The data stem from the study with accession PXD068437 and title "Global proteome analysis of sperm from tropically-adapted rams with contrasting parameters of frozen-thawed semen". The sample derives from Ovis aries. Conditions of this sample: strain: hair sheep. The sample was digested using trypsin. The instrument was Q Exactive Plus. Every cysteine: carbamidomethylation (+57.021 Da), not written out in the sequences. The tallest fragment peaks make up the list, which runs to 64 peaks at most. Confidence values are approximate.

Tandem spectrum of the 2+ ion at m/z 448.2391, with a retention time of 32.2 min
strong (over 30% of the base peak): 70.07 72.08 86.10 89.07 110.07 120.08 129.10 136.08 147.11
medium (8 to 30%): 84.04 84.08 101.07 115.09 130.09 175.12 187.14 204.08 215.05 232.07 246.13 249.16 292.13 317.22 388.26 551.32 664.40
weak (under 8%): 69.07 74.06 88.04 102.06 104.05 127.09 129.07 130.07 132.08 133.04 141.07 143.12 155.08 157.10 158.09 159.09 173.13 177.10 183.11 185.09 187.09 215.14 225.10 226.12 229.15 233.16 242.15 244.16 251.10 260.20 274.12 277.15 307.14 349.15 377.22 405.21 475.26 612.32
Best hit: ACLYAGIK 0.99
PTMs: only the fixed ones; Monoisotopic mass: 894.4633 Da; Precursor mass error: +0.4 ppm; Bond coverage: 6 of 7; Neutral mass: 894.464 Da; Order not fixed by the main ion series: A1-C2
Annotation: [(86.10, "immonium L/I"), (129.10, "y1-H2O"), (136.08, "immonium Y"), (147.11, "y1"), (84.08, "immonium K-NH3"), (130.09, "y1-NH3"), (232.07, "b2"), (292.13, "internal-YAG"), (388.26, "y4"), (551.32, "y5"), (317.22, "y3"), (204.08, "a2"), (664.40, "y6"), (133.04, "immonium C(cam)"), (405.21, "internal-LYAG"), (260.20, "y2"), (242.15, "internal-AGI")]